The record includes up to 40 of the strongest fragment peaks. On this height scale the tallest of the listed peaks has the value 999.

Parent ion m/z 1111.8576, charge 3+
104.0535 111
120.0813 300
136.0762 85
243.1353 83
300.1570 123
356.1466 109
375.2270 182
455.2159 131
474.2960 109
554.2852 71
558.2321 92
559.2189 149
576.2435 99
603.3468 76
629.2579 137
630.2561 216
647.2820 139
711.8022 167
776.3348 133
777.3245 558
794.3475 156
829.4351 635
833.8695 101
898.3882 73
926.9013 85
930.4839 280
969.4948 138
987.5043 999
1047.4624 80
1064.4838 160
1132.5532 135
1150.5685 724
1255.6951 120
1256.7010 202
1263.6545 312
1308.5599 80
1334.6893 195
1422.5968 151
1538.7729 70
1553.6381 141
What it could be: {"EGNFGAAFGNVDENMLEGFALYGTPEEVVEK": 0.98}
PTMs: none
Formula: C148H217N35O51S
Calculated mass: 3332.5183 Da
Bonds covered: 16 of 30
Protein match: 5,10-methylenetetrahydromethanopterin reductase (mer, Q6M159)
Location: 253-283
Residues the ladder does not order: E1-A6, G9-V11, D12-E13, L16-E17, G18-F19, P25-E27, V29-K31
Matched peaks:
y3 375.2270
y4 474.2960
y7 829.4351
y8 930.4839
y9 987.5043
y10 1150.5685
y11 1263.6545
y12 1334.6893
y14 1538.7729
b6 576.2435
b7 647.2820
b8 794.3475
b11 1064.4838
b13 1308.5599
b14 1422.5968
b15 1553.6381
y9-H2O 969.4948
y10-H2O 1132.5532
b6-H2O 558.2321
b6-NH3 559.2189
b7-NH3 630.2561
b8-H2O 776.3348
b8-NH3 777.3245
b11-NH3 1047.4624
int. LE 243.1353
int. LEG 300.1570
int. PEE 356.1466
int. PEEV 455.2159
int. PEEVV 554.2852
M immonium 104.0535
F immonium 120.0813
Y immonium 136.0762

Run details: The study's record names Nitratidesulfovibrio vulgaris str. Hildenborough and Methanococcus maripaludis S2. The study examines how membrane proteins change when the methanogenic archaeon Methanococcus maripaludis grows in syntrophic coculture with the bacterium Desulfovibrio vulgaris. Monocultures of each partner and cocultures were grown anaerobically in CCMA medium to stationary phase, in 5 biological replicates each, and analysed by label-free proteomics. Conditions of this sample: material: whole cells; medium: CCMA medium, anaerobic, 37 °C; time: stationary phase. Protein cleavage by trypsin. Precursors were fragmented using HCD; instrument: Orbitrap Exploris 480.